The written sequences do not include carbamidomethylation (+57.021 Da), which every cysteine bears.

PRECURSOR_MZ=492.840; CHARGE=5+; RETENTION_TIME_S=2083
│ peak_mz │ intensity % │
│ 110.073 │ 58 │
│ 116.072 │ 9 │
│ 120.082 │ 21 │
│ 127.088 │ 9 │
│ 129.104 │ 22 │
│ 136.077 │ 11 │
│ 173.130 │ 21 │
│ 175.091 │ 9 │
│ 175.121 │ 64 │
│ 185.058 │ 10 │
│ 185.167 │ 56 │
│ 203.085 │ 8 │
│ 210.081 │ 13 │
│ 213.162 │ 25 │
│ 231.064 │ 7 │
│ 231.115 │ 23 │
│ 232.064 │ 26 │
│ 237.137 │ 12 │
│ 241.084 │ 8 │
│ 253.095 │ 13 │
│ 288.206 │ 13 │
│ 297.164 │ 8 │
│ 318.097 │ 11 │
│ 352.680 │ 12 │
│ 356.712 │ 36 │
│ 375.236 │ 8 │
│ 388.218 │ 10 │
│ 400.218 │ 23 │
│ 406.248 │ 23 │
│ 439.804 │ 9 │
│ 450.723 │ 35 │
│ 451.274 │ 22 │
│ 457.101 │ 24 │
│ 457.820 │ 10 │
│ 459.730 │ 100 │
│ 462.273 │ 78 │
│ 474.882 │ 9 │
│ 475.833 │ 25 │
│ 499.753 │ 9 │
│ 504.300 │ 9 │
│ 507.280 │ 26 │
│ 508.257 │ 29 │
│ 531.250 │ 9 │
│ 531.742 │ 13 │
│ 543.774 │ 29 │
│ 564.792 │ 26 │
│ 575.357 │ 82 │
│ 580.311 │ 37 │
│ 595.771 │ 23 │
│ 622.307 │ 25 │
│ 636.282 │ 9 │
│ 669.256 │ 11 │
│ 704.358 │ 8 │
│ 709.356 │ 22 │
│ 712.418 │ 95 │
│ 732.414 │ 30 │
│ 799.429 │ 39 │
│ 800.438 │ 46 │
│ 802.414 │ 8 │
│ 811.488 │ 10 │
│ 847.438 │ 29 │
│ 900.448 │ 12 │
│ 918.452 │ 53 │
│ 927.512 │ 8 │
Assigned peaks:
110.073 imm(H)
173.130 a2
175.091 internal-AM-CO
175.121 y1
203.085 internal-AM
231.064 internal-DD
237.137 internal-VH
288.206 y2
318.097 internal-DDS
352.680 b6 2+
356.712 y6 2+
375.236 y3
406.248 y7 2+
450.723 b8-H2O 2+
459.730 b8 2+
462.273 y4
507.280 y9 2+
508.257 b9 2+
543.774 b10 2+
564.792 y10 2+
575.357 y5
622.307 y11 2+
704.358 b6
712.418 y6
811.488 y7
900.448 b8-H2O
918.452 b8
Top candidate: SLHHTQVDPAMDDSDVHISSLR [99%]
PTMs: none
Formula: C102H162N32O37S
Calculated monoisotopic mass: 2459.1499 Da
Intensity explained: 57%
From protein: WD repeat and SOCS box-containing protein 2 (WSB2, Q9NYS7)
Precursor neutral mass: 2459.164 Da
Stretches of unproven order: S1-Q6, V7-D8, S14-D15

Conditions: Species: Homo sapiens. The peptides come from proteins digested with trypsin. Fragmentation | HCD.